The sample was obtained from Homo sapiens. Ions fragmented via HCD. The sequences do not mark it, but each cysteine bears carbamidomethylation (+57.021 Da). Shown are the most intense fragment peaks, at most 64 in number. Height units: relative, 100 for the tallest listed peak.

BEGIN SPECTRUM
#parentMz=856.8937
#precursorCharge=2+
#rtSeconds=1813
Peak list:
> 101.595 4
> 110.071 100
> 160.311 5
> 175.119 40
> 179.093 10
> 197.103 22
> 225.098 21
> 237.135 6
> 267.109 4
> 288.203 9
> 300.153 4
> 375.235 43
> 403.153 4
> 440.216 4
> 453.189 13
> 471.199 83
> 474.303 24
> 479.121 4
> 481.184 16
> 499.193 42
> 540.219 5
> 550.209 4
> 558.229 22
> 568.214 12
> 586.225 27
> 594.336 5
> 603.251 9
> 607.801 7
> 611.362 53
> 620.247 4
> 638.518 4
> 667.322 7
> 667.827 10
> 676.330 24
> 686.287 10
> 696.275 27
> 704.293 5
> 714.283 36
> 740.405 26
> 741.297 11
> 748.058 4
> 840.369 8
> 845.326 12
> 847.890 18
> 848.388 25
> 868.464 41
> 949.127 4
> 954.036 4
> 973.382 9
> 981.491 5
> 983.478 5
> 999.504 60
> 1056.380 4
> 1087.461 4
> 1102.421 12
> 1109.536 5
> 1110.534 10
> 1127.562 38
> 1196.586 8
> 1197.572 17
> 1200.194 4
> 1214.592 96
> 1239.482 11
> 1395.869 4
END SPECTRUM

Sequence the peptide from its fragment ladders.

A neutral mass of 1711.773 Da follows from the precursor at m/z 856.8937 with charge 2+.

y ions: C-terminus first, starting mass water plus a proton (19.018):
y1 175.119: +156.101 = R
y2 288.203: +113.084 = L/I
y3 375.235: +87.032 = S
y4 474.303: +99.068 = V
y5 611.362: +137.059 = H
y6 740.405: +129.043 = E
y7 868.464: +128.059 = Q
y8 999.504: +131.040 = M
y9 1127.562: +128.058 = Q
y10 1214.592: +87.030 = S
From: last y ion; to: whole peptide (MH+); difference: 498.19 = a gap of unknown composition

The b series goes from the N-terminus, and its starting value is a proton (1.007):
b? 499.193: +498.186 = a gap of unknown composition
b? 586.225: +87.032 = S
b? 714.283: +128.058 = Q
b? 845.326: +131.043 = M
b? 973.382: +128.056 = Q
b? 1102.421: +129.039 = E
b? 1239.482: +137.061 = H

Combined: (498.186 Da)SQMQEHVSLR. These steps give only the mass of each gap. I and L are not distinguished.

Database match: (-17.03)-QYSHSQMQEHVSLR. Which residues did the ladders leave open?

498.186 = (-17.03)-QYSH (calculated 498.186)
The peptide's calculated mass is 1711.774 Da.

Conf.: 0.99
Peak identities: 110.071 (Imm-H), 175.119 (y1), 197.103 (internal-SH-CO), 225.098 (internal-SH), 237.135 (internal-HV), 267.109 (internal-EH), 288.203 (y2), 375.235 (y3), 471.199 (a4), 474.303 (y4), 481.184 (b4-H2O), 499.193 (b4), 558.229 (a5), 568.214 (b5-H2O), 586.225 (b5), 594.336 (y5-NH3), 607.801 (y10 2+), 611.362 (y5), 620.247 (b10 2+), 667.322 (y11-H2O 2+), 667.827 (y11-H2O 2+ M+1), 676.330 (y11 2+), 686.287 (a6), 696.275 (b6-H2O), 704.293 (b12-H2O 2+), 714.283 (b6), 740.405 (y6), 845.326 (b7), 847.890 (p-H2O 2+), 848.388 (p-NH3 2+), 868.464 (y7), 973.382 (b8), 981.491 (y8-H2O), 999.504 (y8), 1102.421 (b9), 1110.534 (y9-NH3), 1127.562 (y9), 1196.586 (y10-H2O), 1197.572 (y10-NH3), 1214.592 (y10), 1239.482 (b10)